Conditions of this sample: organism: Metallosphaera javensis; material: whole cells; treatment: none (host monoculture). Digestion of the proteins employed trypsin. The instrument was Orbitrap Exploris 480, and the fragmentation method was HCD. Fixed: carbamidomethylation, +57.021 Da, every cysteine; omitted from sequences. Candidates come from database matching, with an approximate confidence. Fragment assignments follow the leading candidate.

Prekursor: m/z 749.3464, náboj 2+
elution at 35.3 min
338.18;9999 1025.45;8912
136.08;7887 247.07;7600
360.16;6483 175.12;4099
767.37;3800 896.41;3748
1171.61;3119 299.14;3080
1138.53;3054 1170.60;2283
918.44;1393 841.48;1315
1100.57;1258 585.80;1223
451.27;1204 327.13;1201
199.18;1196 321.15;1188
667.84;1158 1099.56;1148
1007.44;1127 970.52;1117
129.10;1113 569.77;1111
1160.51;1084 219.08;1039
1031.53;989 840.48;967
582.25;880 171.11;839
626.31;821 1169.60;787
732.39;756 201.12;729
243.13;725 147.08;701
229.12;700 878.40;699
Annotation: 175.12 = y1; 338.18 = y2; 582.25 = y4; 767.37 = y6; 896.41 = y7; 1025.45 = y8; 1138.53 = y9; 569.77 = y9²⁺; 626.31 = y10²⁺; 247.07 = b2; 360.16 = b3; 1160.51 = b10; 321.15 = y2-NH3; 878.40 = y7-H2O; 1007.44 = y8-H2O; 219.08 = a2; 201.12 = internal-DL-CO; 229.12 = internal-DL; 243.13 = internal-IE; 136.08 = imm(Y)
Likeliest peptide: MDLIEEGKEDYR
Chance of being right: 0.99
Alternative assignments: -
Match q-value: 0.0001
Precursor neutral mass: 1496.678 Da